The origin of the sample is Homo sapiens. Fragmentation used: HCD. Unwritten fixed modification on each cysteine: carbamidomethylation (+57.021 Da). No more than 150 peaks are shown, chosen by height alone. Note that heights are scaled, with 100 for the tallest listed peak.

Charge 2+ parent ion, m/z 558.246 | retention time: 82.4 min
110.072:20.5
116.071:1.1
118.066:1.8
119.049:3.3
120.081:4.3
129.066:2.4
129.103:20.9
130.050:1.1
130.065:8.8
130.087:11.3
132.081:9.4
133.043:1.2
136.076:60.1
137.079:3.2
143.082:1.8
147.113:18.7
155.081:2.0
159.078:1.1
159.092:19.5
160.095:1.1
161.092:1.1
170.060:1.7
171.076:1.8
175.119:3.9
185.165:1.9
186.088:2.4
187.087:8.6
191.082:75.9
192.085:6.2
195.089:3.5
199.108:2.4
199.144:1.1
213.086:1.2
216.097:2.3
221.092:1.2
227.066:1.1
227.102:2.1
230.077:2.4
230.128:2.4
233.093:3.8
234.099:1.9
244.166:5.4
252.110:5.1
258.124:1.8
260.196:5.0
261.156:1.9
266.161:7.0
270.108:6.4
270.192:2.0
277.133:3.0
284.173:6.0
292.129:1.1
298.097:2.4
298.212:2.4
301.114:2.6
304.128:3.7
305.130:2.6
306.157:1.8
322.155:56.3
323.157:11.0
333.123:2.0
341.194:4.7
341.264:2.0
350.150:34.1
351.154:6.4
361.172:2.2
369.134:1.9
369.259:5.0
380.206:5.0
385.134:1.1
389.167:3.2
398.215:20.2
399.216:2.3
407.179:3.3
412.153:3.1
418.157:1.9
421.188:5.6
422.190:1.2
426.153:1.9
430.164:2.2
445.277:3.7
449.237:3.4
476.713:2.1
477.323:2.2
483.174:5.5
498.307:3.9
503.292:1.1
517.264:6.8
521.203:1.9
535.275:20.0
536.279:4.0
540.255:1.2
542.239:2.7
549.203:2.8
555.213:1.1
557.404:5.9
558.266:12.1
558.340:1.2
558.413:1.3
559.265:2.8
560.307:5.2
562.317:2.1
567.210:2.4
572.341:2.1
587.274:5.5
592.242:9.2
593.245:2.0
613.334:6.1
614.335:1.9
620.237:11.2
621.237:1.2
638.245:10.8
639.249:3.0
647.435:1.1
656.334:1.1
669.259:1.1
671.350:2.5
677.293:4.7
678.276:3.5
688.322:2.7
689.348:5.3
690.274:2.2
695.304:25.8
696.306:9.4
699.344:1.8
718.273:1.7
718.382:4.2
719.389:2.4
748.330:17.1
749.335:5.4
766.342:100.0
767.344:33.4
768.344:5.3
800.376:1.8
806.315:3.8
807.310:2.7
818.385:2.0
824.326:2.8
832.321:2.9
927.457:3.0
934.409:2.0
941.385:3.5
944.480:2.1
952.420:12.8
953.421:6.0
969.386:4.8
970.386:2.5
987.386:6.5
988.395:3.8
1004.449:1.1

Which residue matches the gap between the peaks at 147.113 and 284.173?
Subtraction gives 137.060, which matches the residue mass of histidine (H) (137.059).

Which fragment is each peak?
110.072 imm H, 129.103 y1-H2O, 130.087 y1-NH3, 133.043 imm C(cam), 136.076 imm Y, 137.079 imm Y isotope, 147.113 y1, 159.092 imm W, 160.095 imm W isotope, 195.089 internal HG, 230.128 internal WA-CO, 252.110 internal HGG, 258.124 internal WA, 266.161 y2-H2O, 284.173 y2, 298.097 internal CH, 322.155 a2, 323.157 a2 isotope, 341.194 y3, 350.150 b2, 351.154 b2 isotope, 369.134 internal ACH, 380.206 y4-H2O, 389.167 internal HGGH, 398.215 y4, 399.216 y4 isotope, 418.157 internal WAC, 421.188 b3, 422.190 b3 isotope, 426.153 internal ACHG, 476.713 y8 2+, 535.275 y5, 536.279 y5 isotope, 555.213 internal WACH, 678.276 y6-NH3, 695.304 y6, 696.306 y6 isotope, 718.273 b5, 766.342 y7, 767.344 y7 isotope, 768.344 y7 2nd isotope, 832.321 b7, 941.385 a8, 952.420 y8, 953.421 y8 isotope, 969.386 b8, 970.386 b8 isotope

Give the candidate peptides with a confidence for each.
YWACHGGHK (99%)